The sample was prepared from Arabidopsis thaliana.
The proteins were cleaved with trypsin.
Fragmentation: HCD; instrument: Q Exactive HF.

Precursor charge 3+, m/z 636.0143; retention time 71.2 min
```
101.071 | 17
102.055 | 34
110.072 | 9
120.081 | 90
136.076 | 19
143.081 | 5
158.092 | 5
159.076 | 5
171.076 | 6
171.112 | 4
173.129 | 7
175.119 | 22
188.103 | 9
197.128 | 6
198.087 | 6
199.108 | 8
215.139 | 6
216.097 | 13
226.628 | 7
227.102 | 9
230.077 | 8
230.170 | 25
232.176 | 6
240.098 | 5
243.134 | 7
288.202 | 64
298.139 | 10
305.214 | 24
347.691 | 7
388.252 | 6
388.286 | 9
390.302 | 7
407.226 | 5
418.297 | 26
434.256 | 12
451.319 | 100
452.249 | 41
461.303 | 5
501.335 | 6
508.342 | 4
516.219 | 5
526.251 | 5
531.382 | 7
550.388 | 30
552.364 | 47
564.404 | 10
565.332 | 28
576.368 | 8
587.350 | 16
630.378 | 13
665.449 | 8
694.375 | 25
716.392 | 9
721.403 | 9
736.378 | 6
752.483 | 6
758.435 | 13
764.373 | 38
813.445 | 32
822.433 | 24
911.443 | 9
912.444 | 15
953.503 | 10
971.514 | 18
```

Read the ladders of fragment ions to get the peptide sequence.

The neutral mass calculated from the precursor m/z 636.0143 and charge 3+ is 1905.021 Da.

Reading the y ions from the C-terminus, with water plus a proton (19.018) as the start:
y1 175.119: +156.101 = R
y2 288.202: +113.083 = L/I
y? 587.350: +299.148 = a gap (could be L/I + W, in either order)
y? 716.392: +129.042 = E
y? 813.445: +97.053 = P
y? 971.514: +158.069 = a gap (could be A + S, or G + T, in either order)
Delta (MH+ - last y): 934.51 = residues left unassigned

b fragments, read from the N-terminus, starting with one proton (1.007):
b1 452.249: +451.242 = M(+15.99) with the terminal +304.21
b2 565.332: +113.083 = L/I
b3 694.375: +129.043 = E
b4 822.433: +128.058 = Q

b 822.433 plus y 971.514 differs from the neutral mass plus two protons by 113.09 = L/I

From these steps alone: [TMTpro]-M[Oxidation]LEQL[158.069]PE[299.148]LR. Mass does not tell L from I, so L stands for either.

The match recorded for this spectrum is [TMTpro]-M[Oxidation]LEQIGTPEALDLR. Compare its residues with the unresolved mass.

158.069 Da is GT, whose residues add up to 158.069.
299.148 Da is ALD, whose residues add up to 299.148.
Whole peptide: calculated 1905.020 Da, measured 1905.021.

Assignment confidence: 0.99
Marked peaks:
y2	288.202
b1	452.249
E immonium	102.055
y7	813.445
b2	565.332
b3	694.375
b4	822.433
whole tag	305.214
y1	175.119
y9	971.514
Q immonium	101.071
y5	587.350
b3-CH4SO	630.378
b4-CH4SO	758.435
int(PEA)	298.139
y9-H2O	953.503
y6	716.392
b2-CH4SO	501.335
y1-NH3	158.092
int(PEALD)	526.251
y7(2+)	407.226